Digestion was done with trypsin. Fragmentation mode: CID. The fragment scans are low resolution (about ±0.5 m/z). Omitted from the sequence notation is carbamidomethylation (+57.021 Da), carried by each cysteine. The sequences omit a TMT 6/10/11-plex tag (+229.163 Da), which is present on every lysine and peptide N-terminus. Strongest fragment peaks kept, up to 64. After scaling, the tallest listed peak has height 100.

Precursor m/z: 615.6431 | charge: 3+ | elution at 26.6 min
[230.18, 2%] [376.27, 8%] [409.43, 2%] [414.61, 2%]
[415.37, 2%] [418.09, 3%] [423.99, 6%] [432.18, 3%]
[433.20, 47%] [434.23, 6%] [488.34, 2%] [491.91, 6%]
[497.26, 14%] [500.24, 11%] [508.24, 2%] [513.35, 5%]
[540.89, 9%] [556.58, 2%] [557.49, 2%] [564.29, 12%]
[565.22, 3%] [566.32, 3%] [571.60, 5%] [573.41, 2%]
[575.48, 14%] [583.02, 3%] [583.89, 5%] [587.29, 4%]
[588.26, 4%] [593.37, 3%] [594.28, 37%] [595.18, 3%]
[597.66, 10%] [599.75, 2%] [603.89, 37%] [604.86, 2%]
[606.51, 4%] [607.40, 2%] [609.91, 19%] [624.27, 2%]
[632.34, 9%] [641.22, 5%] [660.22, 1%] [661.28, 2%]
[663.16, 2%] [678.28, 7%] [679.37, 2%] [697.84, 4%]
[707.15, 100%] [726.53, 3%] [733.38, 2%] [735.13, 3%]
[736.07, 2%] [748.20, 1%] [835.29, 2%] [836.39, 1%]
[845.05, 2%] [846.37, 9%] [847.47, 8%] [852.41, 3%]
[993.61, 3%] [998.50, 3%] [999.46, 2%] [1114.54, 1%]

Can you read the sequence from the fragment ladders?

The neutral mass calculated from the precursor m/z 615.6431 and charge 3+ is 1843.907 Da.

From the C-terminus, the y series, with water plus one proton (19.018) as its origin:
y1 376.27: +357.25 = K(+229.16)
y2 433.20: +56.93 = G
y3 564.29: +131.09 = M
y4 678.28: +113.99 = N
y6 852.41: +174.13 = maybe S + S
y7 999.46: +147.05 = maybe F, or M(+15.99)
Subtract the last y ion from the whole peptide (MH+): 845.45 = residues left unassigned

From a start of one proton (1.007), the b ions read from the N-terminal end:
b? 733.38: +732.37 = residues left unassigned
b? 846.37: +112.99 = L/I

That gives <732.37>L<147.05><174.13>NMGK; these steps do not settle the rest. Leu and Ile weigh the same, so both are written L.

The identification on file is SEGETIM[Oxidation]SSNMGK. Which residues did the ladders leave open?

- [TMT6plex]-SEGET: calculated 732.349, observed 732.37
- M[Oxidation]: calculated 147.035, observed 147.05
- SS: calculated 174.064, observed 174.13
The peptide's calculated mass is 1843.906 Da.

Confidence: very strong
Peak identities: 707.15 b11(2+), 433.20 y2, 609.91 precursor-18(3+), 497.26 b7(2+), 575.48 b9-18(2+), 564.29 y3, 500.24 y7(2+), 632.34 b4 or b10-18(2+), 540.89 b8(2+), 846.37 b6, 376.27 y1, 678.28 y4, 434.23 y2 13C, 641.22 b10(2+), 697.84 b11-18(2+), 852.41 y6, 565.22 y3 13C, 661.28 y4-17, 679.37 y4 13C, 733.38 b5, 999.46 y7